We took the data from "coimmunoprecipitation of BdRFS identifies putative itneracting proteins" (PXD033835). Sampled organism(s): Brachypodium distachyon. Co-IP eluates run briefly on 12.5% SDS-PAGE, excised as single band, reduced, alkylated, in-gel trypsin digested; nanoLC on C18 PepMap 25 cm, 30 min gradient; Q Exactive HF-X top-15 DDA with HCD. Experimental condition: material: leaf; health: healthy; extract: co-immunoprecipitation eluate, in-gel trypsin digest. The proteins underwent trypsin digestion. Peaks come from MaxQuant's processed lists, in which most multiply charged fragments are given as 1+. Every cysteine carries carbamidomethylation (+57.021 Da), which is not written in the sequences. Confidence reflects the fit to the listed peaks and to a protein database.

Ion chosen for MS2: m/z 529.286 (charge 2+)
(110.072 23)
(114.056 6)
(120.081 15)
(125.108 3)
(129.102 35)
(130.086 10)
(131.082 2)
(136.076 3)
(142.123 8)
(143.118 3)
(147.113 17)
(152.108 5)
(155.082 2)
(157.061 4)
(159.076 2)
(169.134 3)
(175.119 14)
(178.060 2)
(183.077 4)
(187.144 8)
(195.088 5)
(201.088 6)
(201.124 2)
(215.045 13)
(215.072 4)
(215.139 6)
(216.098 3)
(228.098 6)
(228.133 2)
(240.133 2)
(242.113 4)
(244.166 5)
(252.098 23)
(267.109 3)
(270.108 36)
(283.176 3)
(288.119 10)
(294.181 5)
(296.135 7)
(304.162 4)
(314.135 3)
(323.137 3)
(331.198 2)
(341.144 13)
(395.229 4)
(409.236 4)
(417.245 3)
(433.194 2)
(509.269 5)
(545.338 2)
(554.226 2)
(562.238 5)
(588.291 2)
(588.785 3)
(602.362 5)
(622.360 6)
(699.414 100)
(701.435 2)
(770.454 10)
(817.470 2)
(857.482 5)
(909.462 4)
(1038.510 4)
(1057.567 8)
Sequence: (ac)-ASSAPGKIER
Confidence in the match: secure
Theoretical neutral mass: 1056.5564 Da
Organism: Brachypodium distachyon
Measured neutral mass: 1056.557 Da
Residues whose order the peaks leave open: none
Interpreted peaks: 114.06: b1, 131.08: internal SA-CO, 155.08: internal PG, 159.08: internal SA, 175.12: y1, 183.08: b2-H2O, 201.09: b2, 270.11: b3-H2O, 283.18: internal PGK, 288.12: b3, 304.16: y2, 341.14: b4-H2O, 417.25: y3, 545.34: y4, 602.36: y5, 699.41: y6, 770.45: y7, 857.48: y8, 1057.57: parent